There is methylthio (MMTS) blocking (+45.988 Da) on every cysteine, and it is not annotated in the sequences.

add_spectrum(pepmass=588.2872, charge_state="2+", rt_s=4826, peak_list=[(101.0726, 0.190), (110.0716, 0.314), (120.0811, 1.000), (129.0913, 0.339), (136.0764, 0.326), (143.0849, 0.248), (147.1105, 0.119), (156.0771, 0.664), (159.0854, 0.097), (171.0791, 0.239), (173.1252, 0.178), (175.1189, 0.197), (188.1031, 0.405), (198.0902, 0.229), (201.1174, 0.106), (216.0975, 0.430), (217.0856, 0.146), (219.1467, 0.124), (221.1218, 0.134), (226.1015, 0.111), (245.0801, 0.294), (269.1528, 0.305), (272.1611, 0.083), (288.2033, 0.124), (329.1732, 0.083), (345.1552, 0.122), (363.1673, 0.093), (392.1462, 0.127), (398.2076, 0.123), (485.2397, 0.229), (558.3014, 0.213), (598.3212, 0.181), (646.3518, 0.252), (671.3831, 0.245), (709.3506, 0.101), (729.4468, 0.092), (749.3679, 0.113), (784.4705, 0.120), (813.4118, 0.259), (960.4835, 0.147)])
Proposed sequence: NTFSQLSELH
Confidence: 0.99
Modified residues: none | Chemical formula: C51H78N14O18 | Calculated monoisotopic mass: 1174.5619 Da | Precursor error: -1.7 ppm | Explained intensity: 50% | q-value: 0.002 | Observed mass: 1174.560 Da | Termini: one end was not made by the enzyme | Residues the ladder does not order: N1-T2, S4-Q5, E8-L9
Peaks accounted for: Imm-Q 101.07; Imm-H 110.07; Imm-F 120.08; y1 156.08; a2 188.10; b2-H2O 198.09; b2 216.10; b3-H2O 345.16; b3 363.17; y3 398.21; y4 485.24; y5 598.32; y6-NH3 709.35; y7 813.41; y8 960.48

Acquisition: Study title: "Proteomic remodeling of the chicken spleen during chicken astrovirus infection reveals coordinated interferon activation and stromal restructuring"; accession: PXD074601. Sample from Gallus gallus. Sample details: strain: specific-pathogen-free White Leghorn; material: spleen; time: 4 days post-infection. Proteolytic enzyme: trypsin. The mass spectrometer was Q Exactive.